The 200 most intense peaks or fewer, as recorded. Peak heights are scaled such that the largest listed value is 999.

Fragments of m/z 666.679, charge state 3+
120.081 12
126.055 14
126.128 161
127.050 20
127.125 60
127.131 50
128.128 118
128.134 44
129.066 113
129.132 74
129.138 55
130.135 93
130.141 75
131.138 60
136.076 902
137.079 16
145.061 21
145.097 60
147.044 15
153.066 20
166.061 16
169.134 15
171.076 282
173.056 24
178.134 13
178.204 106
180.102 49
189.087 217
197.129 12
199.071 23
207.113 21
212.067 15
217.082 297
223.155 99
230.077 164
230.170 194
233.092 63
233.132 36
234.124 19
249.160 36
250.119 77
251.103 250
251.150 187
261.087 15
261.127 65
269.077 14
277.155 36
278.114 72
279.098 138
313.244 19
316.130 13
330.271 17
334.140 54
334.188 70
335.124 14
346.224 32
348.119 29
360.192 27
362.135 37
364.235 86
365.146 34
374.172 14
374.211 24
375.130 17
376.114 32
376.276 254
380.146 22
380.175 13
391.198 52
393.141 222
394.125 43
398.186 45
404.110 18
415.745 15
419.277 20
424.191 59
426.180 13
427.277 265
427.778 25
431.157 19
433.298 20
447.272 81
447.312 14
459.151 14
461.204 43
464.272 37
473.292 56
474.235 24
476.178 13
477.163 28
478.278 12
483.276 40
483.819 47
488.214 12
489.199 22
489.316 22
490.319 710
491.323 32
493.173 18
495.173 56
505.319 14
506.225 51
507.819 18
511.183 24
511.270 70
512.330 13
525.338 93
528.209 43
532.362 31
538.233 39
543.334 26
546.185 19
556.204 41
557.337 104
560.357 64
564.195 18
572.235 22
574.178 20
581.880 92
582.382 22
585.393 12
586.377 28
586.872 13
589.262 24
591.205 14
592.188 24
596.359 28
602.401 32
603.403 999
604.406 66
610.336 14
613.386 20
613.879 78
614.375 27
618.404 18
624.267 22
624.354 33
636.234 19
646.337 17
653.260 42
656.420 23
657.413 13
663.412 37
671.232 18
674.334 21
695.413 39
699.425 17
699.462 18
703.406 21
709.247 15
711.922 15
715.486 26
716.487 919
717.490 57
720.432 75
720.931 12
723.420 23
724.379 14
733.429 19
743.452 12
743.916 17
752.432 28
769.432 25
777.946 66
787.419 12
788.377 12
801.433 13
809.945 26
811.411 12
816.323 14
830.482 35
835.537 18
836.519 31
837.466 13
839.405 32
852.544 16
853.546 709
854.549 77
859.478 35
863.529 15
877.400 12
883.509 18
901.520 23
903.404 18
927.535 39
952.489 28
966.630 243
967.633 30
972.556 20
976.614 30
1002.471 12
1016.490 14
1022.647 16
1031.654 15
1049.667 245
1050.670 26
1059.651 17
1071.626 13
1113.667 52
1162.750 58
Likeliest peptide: TDYDNYIM[Oxidation]IHLINK[TMT6plex] (prob. 0.99)
Modifications: oxidation on M8 and a TMT 6/10/11-plex tag on K14; Elemental formula: C87[13C]4H141N20[15N]O27S; Calculated mass: 1997.0131 Da; Backbone bonds with an ion: 12 of 13; Neutral mass: 1997.015 Da
Peaks accounted for: 376.276: y1; 490.319: y2; 603.403: y3; 716.487: y4; 853.546: y5; 427.277: y5++; 966.630: y6; 483.819: y6++; 1113.667: y7; 557.337: y7++; 613.879: y8++; 695.413: y9++; 752.432: y10++; 809.945: y11++; 217.082: b2; 380.146: b3; 495.173: b4; 473.292: y2-NH3; 585.393: y3-H2O; 586.377: y3-NH3; 699.462: y4-NH3; 836.519: y5-NH3; 1049.667: y7-CH4SO; 525.338: y7-CH4SO++; 1162.750: y8-CH4SO; 581.880: y8-CH4SO++; 663.412: y9-CH4SO++; 720.432: y10-CH4SO++; 743.916: y10-NH3++; 777.946: y11-CH4SO++; 801.433: y11-NH3++; 199.071: b2-H2O; 362.135: b3-H2O; 477.163: b4-H2O; 591.205: b5-H2O; 592.188: b5-NH3; 189.087: a2; 223.155: int. IH-CO; 230.077: int. DN; 233.132: int. IM[Oxidation]-CO; 249.160: int. YI-CO; 250.119: int. NY-CO; 251.103: int. DY-CO; 251.150: int. IH; 261.127: int. IM[Oxidation]; 277.155: int. YI; 278.114: int. NY; 279.098: int. DY; 364.235: int. IHL; 374.211: int. IM[Oxidation]I; 391.198: int. NYI; 393.141: int. YDN; 394.125: int. DYD; 398.186: int. M[Oxidation]IH; 424.191: int. YIM[Oxidation]; 478.278: int. HLIN; 506.225: int. DNYI; 511.270: int. IM[Oxidation]IH; 538.233: int. NYIM[Oxidation]; 556.204: int. YDNY; 136.076: Imm-Y; 230.170: cleaved tag; 126.128: reporter ion; 127.125: reporter ion; 127.131: reporter ion; 128.128: reporter ion; 128.134: reporter ion; 129.132: reporter ion; 129.138: reporter ion; 130.135: reporter ion; 130.141: reporter ion; 131.138: reporter ion; 137.079: Imm-Y 13C; 427.778: y5++ 13C; 491.323: y2 13C; 582.382: y8-CH4SO++ 13C; 604.406: y3 13C; 614.375: y8++ 13C; 717.490: y4 13C; 720.931: y10-CH4SO++ 13C; 854.549: y5 13C; 967.633: y6 13C; 1050.670: y7-CH4SO 13C

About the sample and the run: Species: Mus musculus. Experimental condition: run type: fraction series; material: liver; genotype: Hlcs floxed; time: 24 h fasted; tmt mix: eGFP-injected control and iCre-injected Hlcs liver knockout; fraction: 2. The protein sample was treated with trypsin for digestion. For these measurements the instrument was Orbitrap Fusion Lumos and fragmentation was done by HCD.